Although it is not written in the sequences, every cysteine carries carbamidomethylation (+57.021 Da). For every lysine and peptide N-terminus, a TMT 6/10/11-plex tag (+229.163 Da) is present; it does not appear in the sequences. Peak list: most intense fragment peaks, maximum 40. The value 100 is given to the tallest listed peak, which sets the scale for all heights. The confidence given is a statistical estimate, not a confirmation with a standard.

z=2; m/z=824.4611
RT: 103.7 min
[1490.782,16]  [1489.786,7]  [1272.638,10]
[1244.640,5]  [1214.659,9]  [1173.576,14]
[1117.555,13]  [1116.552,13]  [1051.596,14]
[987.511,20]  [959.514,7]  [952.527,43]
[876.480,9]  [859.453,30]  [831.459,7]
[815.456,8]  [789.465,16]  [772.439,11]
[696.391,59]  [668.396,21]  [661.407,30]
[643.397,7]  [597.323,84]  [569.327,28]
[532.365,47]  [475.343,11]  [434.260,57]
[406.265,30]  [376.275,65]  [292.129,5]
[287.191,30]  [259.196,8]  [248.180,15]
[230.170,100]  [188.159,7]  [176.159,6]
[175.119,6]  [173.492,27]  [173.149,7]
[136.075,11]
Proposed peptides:
  GFYVYQEGVK: secure
Elemental formula: C73[13C]8H120N14[15N]2O20
Calculated monoisotopic mass: 1646.9074 Da
Precursor mass error: +0.2 ppm
Bond coverage: 9 of 9
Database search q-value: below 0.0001
Stretches of unproven order: none
Fragment assignments: 230.170 -> intact tag; 597.323 -> b3; 376.275 -> y1; 696.391 -> b4; 434.260 -> b2; 532.365 -> y3; 952.527 -> y6; 859.453 -> b5; 287.191 -> b1; 406.265 -> a2; 661.407 -> y4; 569.327 -> a3; 668.396 -> a4; 987.511 -> b6; 789.465 -> y5; 1051.596 -> y7; 1173.576 -> b8; 1117.555 -> b7 isotope; 1116.552 -> b7; 772.439 -> y5-NH3; 475.343 -> y2; 136.075 -> imm. Y; 1272.638 -> b9; 1214.659 -> y8; 815.456 -> precursor-H2O²⁺; 259.196 -> a1; 831.459 -> a5; 959.514 -> a6; 643.397 -> y4-H2O; 292.129 -> internal YQ

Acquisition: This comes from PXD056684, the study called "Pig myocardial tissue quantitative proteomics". Species of origin: Sus scrofa domesticus. Experimental condition: strain: Large White; material: myocardial tissue. For digestion, trypsin was used. Run on Orbitrap Fusion, fragmented with HCD.